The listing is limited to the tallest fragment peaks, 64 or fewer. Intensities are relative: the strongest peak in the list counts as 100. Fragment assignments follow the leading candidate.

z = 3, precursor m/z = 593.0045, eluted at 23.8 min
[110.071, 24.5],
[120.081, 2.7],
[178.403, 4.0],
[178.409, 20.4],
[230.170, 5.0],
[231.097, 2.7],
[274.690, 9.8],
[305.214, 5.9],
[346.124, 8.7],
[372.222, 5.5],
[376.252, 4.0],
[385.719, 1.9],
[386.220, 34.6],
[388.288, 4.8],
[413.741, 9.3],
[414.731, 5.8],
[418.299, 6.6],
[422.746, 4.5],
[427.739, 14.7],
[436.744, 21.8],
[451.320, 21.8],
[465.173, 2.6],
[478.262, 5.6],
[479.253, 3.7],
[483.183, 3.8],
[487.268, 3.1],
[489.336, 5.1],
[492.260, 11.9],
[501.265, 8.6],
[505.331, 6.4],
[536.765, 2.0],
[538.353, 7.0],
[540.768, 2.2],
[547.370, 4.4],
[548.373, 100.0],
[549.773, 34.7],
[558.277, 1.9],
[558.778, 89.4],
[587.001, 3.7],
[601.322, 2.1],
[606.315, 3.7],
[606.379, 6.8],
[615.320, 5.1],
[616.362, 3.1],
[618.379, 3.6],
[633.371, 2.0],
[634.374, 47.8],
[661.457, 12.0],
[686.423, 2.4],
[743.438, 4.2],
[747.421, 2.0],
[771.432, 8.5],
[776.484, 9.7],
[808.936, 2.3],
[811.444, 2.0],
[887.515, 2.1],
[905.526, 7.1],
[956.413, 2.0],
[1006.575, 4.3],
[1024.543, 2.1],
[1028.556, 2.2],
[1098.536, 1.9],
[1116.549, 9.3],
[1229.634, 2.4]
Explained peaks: [(451.32, "y1"), (548.37, "y2"), (274.69, "y2++"), (661.46, "y3"), (776.48, "y4"), (905.53, "y5"), (1006.58, "y6"), (418.30, "b1"), (505.33, "b2"), (634.37, "b3"), (771.43, "b4"), (386.22, "b4++"), (436.74, "b5++"), (501.27, "b6++"), (1116.55, "b7"), (558.78, "b7++"), (1229.63, "b8"), (615.32, "b8++"), (887.52, "y5-H2O"), (616.36, "b3-H2O"), (427.74, "b5-H2O++"), (492.26, "b6-H2O++"), (1098.54, "b7-H2O"), (549.77, "b7-H2O++"), (606.32, "b8-H2O++"), (606.38, "a3"), (743.44, "a4"), (587.00, "parent-H2O+++"), (231.10, "internal TE"), (346.12, "internal TED"), (483.18, "internal HTED"), (110.07, "H immonium"), (305.21, "intact tag")]
Best hit: (tmtpro)-LSEHTEDLPK(tmtpro) [99%]
Modifications: a TMTpro tag on the N-terminus and a TMTpro tag on K10; Theoretical neutral mass: 1775.9915 Da; Precursor error: +0.1 ppm; Explained intensity: 81%; Bonds covered: 9 of 9; Protein match: Negative elongation factor A (NELFA, Q9H3P2); Position in protein: 482-491; Residues the ladder does not order: none

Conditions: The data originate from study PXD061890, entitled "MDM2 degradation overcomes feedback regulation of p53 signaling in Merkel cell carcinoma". The sample material stems from Homo sapiens. The digesting enzyme was trypsin. Mass spectrometer: Orbitrap Fusion Lumos. Fragmentation method: HCD.